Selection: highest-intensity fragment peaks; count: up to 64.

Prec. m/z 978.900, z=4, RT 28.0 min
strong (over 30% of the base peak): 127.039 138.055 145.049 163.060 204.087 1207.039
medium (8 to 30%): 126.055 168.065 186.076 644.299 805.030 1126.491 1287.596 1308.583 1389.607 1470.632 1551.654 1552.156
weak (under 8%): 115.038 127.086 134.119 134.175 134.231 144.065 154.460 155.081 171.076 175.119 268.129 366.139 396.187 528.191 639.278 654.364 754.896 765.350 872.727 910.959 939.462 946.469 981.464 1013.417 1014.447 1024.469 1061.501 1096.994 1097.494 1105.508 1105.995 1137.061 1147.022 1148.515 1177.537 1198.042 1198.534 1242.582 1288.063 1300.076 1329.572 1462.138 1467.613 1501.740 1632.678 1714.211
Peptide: YRC(cam)N(HexNAc2Hex8)DTIPEDYETHQLR 0.90
Modified residues: carbamidomethylation on C3 and an N-glycan of composition HexNAc2Hex8 on N4
Calculated monoisotopic mass: 3911.5672 Da
Explained intensity: 56%
Cleavages seen: 6 of 16
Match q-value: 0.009
From protein: Cartilage oligomeric matrix protein (COMP, P49747)
Stretches of unproven order: Y1-D5, T6-I7, P8-E9, Y11-E12, T13-L16
What each peak is: 138.055 = oxonium HexNAc fragment | 144.065 = oxonium HexNAc fragment | 168.065 = oxonium HexNAc-2H2O | 175.119 = y1+ | 186.076 = oxonium HexNAc-H2O | 204.087 = oxonium HexNAc | 366.139 = oxonium HexHexNAc | 528.191 = oxonium Hex2HexNAc | 644.299 = y10++ | 654.364 = y5+ | 805.030 = Y1+++ | 872.727 = Y2+++ | 946.469 = y7+ | 1061.501 = y8+ | 1105.508 = Y0++ | 1207.039 = Y1++ | 1287.596 = y10+ | 1308.583 = Y2++ | 1389.607 = Y3++ | 1470.632 = Y4++ | 1501.740 = y12+ | 1551.654 = Y5++ | 1552.156 = Y5++ isotope

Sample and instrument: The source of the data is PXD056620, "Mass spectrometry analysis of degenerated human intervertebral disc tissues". Taxonomy: Homo sapiens. Conditions of this sample: material: intervertebral disc; clinical group: degenerative disc disease. Enzyme used for proteolysis: trypsin. Instrument: Q Exactive HF (fragmentation by HCD).